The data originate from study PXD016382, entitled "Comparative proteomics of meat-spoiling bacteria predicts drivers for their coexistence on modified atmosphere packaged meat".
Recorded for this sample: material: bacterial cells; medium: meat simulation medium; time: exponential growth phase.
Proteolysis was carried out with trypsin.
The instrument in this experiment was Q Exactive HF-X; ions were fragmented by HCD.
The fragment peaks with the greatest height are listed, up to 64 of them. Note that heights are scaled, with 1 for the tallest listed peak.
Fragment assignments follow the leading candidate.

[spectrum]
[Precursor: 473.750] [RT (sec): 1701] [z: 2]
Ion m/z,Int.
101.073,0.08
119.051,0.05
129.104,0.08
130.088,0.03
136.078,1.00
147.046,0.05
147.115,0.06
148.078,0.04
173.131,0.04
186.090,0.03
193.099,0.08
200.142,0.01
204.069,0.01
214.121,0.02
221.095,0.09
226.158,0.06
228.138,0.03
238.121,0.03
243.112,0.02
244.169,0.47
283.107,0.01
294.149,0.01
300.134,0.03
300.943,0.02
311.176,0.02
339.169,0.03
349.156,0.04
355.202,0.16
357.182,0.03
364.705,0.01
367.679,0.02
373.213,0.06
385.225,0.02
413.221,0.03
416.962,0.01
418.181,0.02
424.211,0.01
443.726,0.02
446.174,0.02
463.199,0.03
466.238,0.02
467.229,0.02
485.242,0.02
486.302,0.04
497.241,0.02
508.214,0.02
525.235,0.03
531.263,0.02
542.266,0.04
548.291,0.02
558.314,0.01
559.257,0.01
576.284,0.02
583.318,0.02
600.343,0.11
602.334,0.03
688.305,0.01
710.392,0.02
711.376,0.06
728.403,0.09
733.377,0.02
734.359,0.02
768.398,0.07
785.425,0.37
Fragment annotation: none
Leading candidate: none found
Observed mass: 945.485 Da